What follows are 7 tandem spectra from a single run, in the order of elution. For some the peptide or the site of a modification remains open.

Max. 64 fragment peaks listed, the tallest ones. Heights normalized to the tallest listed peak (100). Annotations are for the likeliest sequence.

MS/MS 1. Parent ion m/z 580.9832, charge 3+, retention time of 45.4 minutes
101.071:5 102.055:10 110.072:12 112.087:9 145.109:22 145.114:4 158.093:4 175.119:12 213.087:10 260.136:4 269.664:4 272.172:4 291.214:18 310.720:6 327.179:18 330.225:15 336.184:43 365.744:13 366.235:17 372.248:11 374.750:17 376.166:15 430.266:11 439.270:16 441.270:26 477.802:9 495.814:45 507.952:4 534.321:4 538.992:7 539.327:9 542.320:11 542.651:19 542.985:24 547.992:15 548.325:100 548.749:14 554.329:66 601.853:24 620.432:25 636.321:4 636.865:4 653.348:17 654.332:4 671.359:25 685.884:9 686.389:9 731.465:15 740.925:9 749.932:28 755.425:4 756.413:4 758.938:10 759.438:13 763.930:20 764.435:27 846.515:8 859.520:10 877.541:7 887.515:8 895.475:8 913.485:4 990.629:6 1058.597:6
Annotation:
  291.214 y1 +K(+144.10)
  620.432 y3 +GK(+144.10)
  310.720 y3^2
  374.750 y4^2 +Q
  877.541 y5 +E
  439.270 y5^2
  990.629 y6 +I
  495.814 y6^2
  601.853 y8^2 +PD
  372.248 b2 +(+144.10)-AR
  376.166 b5^2 +S(+79.97)PD
  731.465 y4-NH3
  366.235 y4-NH3^2
  859.520 y5-H2O
  430.266 y5-H2O^2
  441.270 b3-H3PO4
  269.664 b4-H3PO4^2
  653.348 b5-H3PO4
  327.179 b5-H3PO4^2
  895.475 b7-H3PO4
  548.325 p-H3PO4^3
  213.087 int(PD)
  330.225 int(GK(+144.10))
  101.071 immonium Q
  102.055 immonium E
  112.087 immonium R-NH3
  145.109 intact tag
Suggested sequence: (+144.10)-ARS(+79.97)PDIEQGK(+144.10)K(+144.10) (0.99)
Protein match: Lebercilin (Lca5, Q80ST9); Neutral mass: 1739.928 Da

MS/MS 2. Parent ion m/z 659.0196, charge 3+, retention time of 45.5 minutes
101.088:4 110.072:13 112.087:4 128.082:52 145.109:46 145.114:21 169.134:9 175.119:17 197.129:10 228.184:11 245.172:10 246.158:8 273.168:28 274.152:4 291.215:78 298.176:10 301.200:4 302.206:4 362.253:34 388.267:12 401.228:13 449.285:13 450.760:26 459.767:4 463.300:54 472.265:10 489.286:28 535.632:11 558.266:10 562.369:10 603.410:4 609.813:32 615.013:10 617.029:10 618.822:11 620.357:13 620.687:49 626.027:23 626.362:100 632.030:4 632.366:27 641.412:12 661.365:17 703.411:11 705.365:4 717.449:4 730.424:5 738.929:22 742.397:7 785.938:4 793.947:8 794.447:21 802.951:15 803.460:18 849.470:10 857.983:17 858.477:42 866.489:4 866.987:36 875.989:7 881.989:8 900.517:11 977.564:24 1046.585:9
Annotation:
  291.215 y1 +K(+144.10)
  603.410 y4 +GVR
  302.206 y4^2
  717.449 y5 +N
  977.564 y7 +PY
  489.286 y7^2
  273.168 b1 +(+144.10)-Q
  401.228 b2 +Q
  472.265 b3 +A
  1046.585 y8-H3PO4
  703.411 y10-H3PO4^2
  738.929 y11-H3PO4^2
  900.517 b6-H3PO4
  450.760 b6-H3PO4^2
  245.172 a1
  626.362 p-H3PO4^3
  112.087 immonium R-NH3
  145.109 intact tag
Suggested sequence: (+144.10)-QQASK(+144.10)S(+79.97)PYNGVRK(+144.10) (0.95)
Protein match: Cyclin-L1 (Ccnl1, Q52KE7); Neutral mass: 1974.037 Da

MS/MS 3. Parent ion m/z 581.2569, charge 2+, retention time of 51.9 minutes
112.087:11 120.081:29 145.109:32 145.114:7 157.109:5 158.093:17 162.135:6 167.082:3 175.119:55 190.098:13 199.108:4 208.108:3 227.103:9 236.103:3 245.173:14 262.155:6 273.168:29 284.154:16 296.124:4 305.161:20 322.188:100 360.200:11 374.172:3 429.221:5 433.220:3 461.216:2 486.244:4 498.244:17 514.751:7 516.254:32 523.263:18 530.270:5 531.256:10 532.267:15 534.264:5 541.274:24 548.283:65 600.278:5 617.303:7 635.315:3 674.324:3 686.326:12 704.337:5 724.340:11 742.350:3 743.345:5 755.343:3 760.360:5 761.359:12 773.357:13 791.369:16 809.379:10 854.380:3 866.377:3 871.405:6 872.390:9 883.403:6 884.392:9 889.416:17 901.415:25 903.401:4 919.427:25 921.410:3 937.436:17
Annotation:
  175.119 y1 +R
  322.188 y2 +F
  548.283 y4 +PE
  273.168 b1 +(+144.10)-Q
  360.200 b2 +S
  157.109 y1-H2O
  158.093 y1-NH3
  305.161 y2-NH3
  433.220 y3-H2O
  530.270 y4-H2O
  531.256 y4-NH3
  617.303 y5-H3PO4
  704.337 y6-H3PO4
  791.369 y7-H3PO4
  429.221 b3-H2O
  516.254 b4-H3PO4
  742.350 b6-H3PO4
  889.416 b7-H3PO4
  245.173 a1
  532.267 p-H3PO4^2
  199.108 int(PE-CO)
  227.103 int(PE)
  374.172 int(PEF)
  112.087 immonium R-NH3
  120.081 immonium F
  145.109 intact tag
Suggested sequence: (+144.10)-QSSS(+79.97)PEFR (0.60); else (+144.10)-QSS(+79.97)SPEFR (0.40)
The peaks do not settle the modification site.
Protein match: E3 ubiquitin-protein ligase Topors (Topors, Q80Z37); Neutral mass: 1160.499 Da

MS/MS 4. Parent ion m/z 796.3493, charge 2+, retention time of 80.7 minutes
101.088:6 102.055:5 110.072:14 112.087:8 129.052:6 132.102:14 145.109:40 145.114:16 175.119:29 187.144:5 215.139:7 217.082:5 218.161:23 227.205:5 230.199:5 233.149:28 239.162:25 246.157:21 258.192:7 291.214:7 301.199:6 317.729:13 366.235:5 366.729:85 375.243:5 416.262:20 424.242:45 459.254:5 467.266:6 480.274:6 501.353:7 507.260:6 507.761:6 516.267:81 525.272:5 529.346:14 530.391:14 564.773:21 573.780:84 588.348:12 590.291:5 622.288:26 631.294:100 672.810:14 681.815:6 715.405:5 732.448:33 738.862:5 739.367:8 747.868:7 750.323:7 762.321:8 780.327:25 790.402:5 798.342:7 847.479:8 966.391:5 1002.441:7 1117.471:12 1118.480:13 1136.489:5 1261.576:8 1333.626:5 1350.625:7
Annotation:
  132.102 y1 +L
  233.149 y2 +T
  258.192 b1 +(+144.10)-L
  530.391 b2 +K(+144.10)
  732.448 b4 +SD
  847.479 b5 +D
  424.242 b5^2
  215.139 y2-H2O
  516.267 b7-H3PO4^2
  573.780 b8-H3PO4^2
  1261.576 b9-H3PO4
  631.294 b9-H3PO4^2
  681.815 b10-H3PO4^2
  230.199 a1
  217.082 int(DT)
  590.291 int(K(+144.10)SDD)
  145.109 intact tag
Suggested sequence: (+144.10)-LK(+144.10)SDDS(+79.97)DDDTL (0.99)
Protein match: UDP-sugar transporter protein SLC35A5 (Slc35a5, Q921R7); Neutral mass: 1590.684 Da

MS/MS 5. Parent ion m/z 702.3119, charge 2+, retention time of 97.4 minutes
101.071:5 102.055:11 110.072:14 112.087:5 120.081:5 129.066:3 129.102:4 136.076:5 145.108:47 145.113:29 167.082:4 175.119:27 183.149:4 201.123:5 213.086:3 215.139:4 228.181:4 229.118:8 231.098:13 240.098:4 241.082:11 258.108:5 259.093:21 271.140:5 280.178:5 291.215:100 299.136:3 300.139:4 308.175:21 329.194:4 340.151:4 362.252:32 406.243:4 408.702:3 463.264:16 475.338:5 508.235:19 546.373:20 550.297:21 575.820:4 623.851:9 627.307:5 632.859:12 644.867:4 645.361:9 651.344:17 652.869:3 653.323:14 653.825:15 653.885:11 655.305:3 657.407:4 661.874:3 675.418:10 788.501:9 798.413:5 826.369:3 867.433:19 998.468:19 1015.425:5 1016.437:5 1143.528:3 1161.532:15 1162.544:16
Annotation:
  291.215 y1 +K(+144.10)
  406.243 y2 +D
  463.264 y3 +G
  550.297 y4 +S
  651.344 y5 +T
  798.413 y6 +F
  308.175 b1 +(+144.10)-Y
  867.433 y7-H3PO4
  998.468 y8-H3PO4
  508.235 b3-H3PO4
  655.305 b4-H3PO4
  1015.425 b8-H3PO4
  280.178 a1
  653.323 p-H3PO4^2
  120.081 immonium F
  136.076 immonium Y
  145.108 intact tag
  653.825 p-H3PO4^2 M+1
  1016.437 b8-H3PO4 M+1
Suggested sequence: (+144.10)-YMS(+79.97)FTSGDK(+144.10) (0.99)
Protein match: Serine/threonine-protein kinase PAK 3 (Pak3, Q61036); Neutral mass: 1402.609 Da

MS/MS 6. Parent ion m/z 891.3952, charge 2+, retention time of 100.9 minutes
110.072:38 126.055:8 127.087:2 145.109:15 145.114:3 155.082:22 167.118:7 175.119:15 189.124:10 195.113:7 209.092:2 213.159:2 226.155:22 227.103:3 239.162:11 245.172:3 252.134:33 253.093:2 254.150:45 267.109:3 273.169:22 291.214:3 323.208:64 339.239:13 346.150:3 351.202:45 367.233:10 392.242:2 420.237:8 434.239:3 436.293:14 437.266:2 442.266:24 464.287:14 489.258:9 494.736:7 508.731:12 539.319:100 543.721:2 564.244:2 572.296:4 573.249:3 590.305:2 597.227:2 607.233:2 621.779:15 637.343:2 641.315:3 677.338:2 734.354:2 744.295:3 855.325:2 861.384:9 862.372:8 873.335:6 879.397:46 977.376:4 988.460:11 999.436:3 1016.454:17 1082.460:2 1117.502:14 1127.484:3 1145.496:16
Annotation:
  189.124 y2 +LG
  442.266 y5 +PGV
  539.319 y6 +P
  273.169 b1 +(+144.10)-Q
  420.237 b2 +F
  977.376 b7
  489.258 b3-H3PO4
  590.305 b4-H3PO4
  677.338 b5-H3PO4
  879.397 b7-H3PO4
  1016.454 b8-H3PO4
  508.731 b8-H3PO4^2
  1145.496 b9-H3PO4
  573.249 b9-H3PO4^2
  621.779 b10-H3PO4^2
  245.172 a1
  392.242 a2
  127.087 int(PG-CO)
  155.082 int(PG)
  167.118 int(PP-CO)
  195.113 int(PP)
  209.092 int(EP-H2O)
  213.159 int(VL)
  227.103 int(EP)
  252.134 int(PPG)
  253.093 int(DH)
  254.150 int(PGV)
  267.109 int(HE)
  351.202 int(PPGV)
  367.233 int(PGVL)
  464.287 int(PPGVL)
  110.072 immonium H
  145.109 intact tag
Suggested sequence: (+144.10)-QFS(+79.97)TSSDHEPPGVLG (0.75); else (+144.10)-QFSTS(+79.97)SDHEPPGVLG (0.10); else (+144.10)-QFST(+79.97)SSDHEPPGVLG (0.05); else (+144.10)-QFSTSS(+79.97)DHEPPGVLG (0.05)
The peaks do not settle the modification site.
Protein match: TBC1 domain family member 9B (Tbc1d9b, Q5SVR0); Neutral mass: 1780.776 Da

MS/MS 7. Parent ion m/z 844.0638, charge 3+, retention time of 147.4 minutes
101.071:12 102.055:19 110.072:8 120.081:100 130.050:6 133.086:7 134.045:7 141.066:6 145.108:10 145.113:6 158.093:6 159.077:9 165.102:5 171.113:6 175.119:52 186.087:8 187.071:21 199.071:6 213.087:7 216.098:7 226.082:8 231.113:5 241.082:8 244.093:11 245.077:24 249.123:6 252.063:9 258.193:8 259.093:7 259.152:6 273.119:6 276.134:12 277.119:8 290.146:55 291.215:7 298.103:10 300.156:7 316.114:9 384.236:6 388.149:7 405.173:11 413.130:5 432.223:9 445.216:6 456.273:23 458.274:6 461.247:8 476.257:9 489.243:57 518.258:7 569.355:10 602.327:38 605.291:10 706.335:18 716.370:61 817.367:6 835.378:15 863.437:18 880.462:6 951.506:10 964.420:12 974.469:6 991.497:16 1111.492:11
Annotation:
  175.119 y1 +R
  290.146 y2 +D
  405.173 y3 +D
  518.258 y4 +I
  605.291 y5 +S
  706.335 y6 +T
  835.378 y7 +E
  964.420 y8 +E
  1111.492 y9 +F
  259.152 b1 +(+144.10)-N
  489.243 b3 +TE
  602.327 b4 +I
  716.370 b5 +N
  863.437 b6 +F
  991.497 b7 +Q
  158.093 y1-NH3
  273.119 y2-NH3
  388.149 y3-NH3
  817.367 y7-H2O
  974.469 b7-NH3
  461.247 a3
  159.077 int(GE-CO)
  171.113 int(LG)
  187.071 int(GE)
  241.082 int(EE-H2O)
  249.123 int(EF-CO)
  259.093 int(EE)
  276.134 int(FQ)
  277.119 int(EF)
  298.103 int(GEE-H2O)
  300.156 int(LGE)
  316.114 int(GEE)
  101.071 immonium Q
  102.055 immonium E
  120.081 immonium F
  145.108 intact tag
Suggested sequence: (+144.10)-NTEINFQLGEEFEETSIDDR (0.99)
Protein match: Fatty acid-binding protein, brain (Fabp7, P51880); Neutral mass: 2529.170 Da

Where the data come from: Sample source (organism): Mus musculus. Sample conditions: material: primary astrocytes; extract: singly phosphorylated peptides; fraction: 2. Cleaved with trypsin. Instrument for these spectra: Q Exactive.